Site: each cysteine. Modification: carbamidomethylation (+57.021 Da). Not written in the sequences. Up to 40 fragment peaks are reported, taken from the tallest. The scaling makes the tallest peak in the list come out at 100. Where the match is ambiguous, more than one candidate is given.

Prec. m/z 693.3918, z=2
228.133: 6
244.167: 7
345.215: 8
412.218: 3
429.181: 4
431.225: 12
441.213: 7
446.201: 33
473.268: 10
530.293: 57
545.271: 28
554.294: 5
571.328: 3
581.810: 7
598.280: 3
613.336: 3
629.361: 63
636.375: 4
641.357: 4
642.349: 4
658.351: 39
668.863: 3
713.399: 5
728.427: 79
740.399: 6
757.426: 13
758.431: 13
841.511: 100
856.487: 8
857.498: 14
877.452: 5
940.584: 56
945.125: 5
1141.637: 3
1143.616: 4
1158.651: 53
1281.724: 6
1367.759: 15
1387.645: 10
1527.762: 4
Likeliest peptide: NLW(+31.99)VLVVGQTPK
Chance of being right: 90%
Chemical formula: C64H104N16O18
Calculated monoisotopic mass: 1384.7715 Da
Error: -1.7 ppm
Matched intensity: 83%
Backbone bonds with an ion: 10 of 11
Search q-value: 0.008
Protein: Carboxypeptidase M (Cpm, Q80V42)
Position in protein: 56-67
Protein's organism: Mus musculus
Residues whose order the peaks leave open: P11-K12
Peak labels:
228.133: 6 "b2"
244.167: 7 "y2"
345.215: 8 "y3"
412.218: 3 "?"
429.181: 4 "b3-NH3"
431.225: 12 "LW(+31.99)V internal"
441.213: 7 "?"
446.201: 33 "b3"
473.268: 10 "y4"
530.293: 57 "y5"
545.271: 28 "b4"
554.294: 5 "?"
571.328: 3 "?"
581.810: 7 "?"
598.280: 3 "?"
613.336: 3 "?"
629.361: 63 "y6"
636.375: 4 "y11(2+)"
641.357: 4 "?"
642.349: 4 "?"
658.351: 39 "b5"
668.863: 3 "?"
713.399: 5 "?"
728.427: 79 "y7"
740.399: 6 "b6-NH3"
757.426: 13 "b6"
758.431: 13 "?"
841.511: 100 "y8"
856.487: 8 "b7"
857.498: 14 "?"
877.452: 5 "?"
940.584: 56 "y9"
945.125: 5 "?"
1141.637: 3 "y10-NH3"
1143.616: 4 "?"
1158.651: 53 "y10"
1281.724: 6 "?"
1367.759: 15 "?"
1387.645: 10 "?"
1527.762: 4 "?"

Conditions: The biological material was derived from Mus musculus. The protease used was trypsin. Tandem mass spectra were obtained on timsTOF Pro. Note that fragments of known charge are reported as if singly charged.